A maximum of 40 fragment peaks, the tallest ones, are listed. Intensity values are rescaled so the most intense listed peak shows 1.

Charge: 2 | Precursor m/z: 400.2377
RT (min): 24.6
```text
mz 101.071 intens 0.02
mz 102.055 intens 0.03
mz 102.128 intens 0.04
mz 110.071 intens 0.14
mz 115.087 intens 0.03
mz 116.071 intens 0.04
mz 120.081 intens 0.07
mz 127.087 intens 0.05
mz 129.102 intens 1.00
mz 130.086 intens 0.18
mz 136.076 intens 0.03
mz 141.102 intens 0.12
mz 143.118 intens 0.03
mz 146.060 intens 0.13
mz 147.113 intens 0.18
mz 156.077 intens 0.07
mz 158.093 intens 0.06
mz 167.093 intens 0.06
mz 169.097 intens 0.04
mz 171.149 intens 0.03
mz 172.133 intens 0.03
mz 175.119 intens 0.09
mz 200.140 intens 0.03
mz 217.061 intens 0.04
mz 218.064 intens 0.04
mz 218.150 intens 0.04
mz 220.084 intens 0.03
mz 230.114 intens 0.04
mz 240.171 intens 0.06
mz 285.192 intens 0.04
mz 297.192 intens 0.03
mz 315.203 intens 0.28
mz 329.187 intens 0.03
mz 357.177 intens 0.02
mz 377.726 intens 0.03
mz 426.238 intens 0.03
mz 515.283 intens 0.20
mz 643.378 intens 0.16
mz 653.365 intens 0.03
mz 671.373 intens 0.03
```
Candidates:
1. [Carbamidomethyl]-VKAEPAK [90%]
Modified residues: carbamidomethylation on the N-terminus
Monoisotopic mass: 798.4600 Da
Bond coverage: 5 of 6
Observed mass: 798.461 Da
Fragment annotation: [(102.055, "immonium E"), (129.102, "a1"), (130.086, "y1-NH3"), (141.102, "internal PA-CO"), (147.113, "y1"), (169.097, "internal PA"), (200.140, "y2-H2O"), (218.150, "y2"), (285.192, "b2"), (297.192, "y3-H2O"), (315.203, "y3"), (426.238, "y4-H2O"), (515.283, "y5"), (643.378, "y6"), (653.365, "b6")]

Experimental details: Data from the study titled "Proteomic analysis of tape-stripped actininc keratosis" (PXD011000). The sample is from Homo sapiens. Digested with trypsin. Measured on Q Exactive (HCD).